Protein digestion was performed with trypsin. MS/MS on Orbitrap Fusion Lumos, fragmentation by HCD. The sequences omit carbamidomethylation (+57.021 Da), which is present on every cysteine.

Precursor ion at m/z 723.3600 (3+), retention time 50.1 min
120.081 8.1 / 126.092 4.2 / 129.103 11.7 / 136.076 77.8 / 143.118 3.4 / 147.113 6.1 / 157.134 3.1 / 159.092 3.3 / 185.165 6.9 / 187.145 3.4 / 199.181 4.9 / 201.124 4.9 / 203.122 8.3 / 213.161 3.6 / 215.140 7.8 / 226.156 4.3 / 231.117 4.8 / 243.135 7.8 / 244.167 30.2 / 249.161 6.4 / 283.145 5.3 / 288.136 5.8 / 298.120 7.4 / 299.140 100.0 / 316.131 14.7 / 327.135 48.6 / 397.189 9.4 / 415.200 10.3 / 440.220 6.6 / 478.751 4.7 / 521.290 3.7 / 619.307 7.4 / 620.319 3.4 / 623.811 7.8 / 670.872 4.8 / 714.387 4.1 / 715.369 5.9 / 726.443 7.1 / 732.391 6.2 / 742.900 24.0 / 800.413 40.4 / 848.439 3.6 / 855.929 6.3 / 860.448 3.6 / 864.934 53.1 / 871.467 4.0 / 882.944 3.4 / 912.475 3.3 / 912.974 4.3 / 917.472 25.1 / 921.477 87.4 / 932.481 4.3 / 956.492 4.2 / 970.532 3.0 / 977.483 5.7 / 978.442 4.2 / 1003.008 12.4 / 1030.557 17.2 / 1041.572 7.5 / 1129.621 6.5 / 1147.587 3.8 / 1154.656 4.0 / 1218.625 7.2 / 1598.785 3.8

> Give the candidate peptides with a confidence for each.
YYLEDGSWIAVRPSGTEPK (prob. 99%)

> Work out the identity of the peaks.
299.140 a2 | 921.477 y17 2+ | 136.076 imm Y | 864.934 y16 2+ | 327.135 b2 | 800.413 y15 2+ | 244.167 y2 | 742.900 y14 2+ | 1003.008 y18 2+ | 129.103 y1-H2O | 243.135 internal-LE | 215.140 internal-LE-CO | 1041.572 y10 | 440.220 b3 | 855.929 y16-H2O 2+ | 147.113 y1 | 715.369 y7 | 670.872 y12 2+ | 226.156 y2-H2O | 912.974 y17-H2O 2+ isotope | 714.387 y13 2+ | 1154.656 y11 | 871.467 y8 | 521.290 y10 2+ | 912.475 y17-H2O 2+ | 159.092 imm W | 970.532 y9
Looks chimeric with: EWVLGQLSEANAK (2+, m/z 722.87): 316.131 b2 | 415.200 b3 | 619.307 y6 | 732.391 y7 | 860.448 y8 | 917.472 y9 | 1030.557 y10 | 1129.621 y11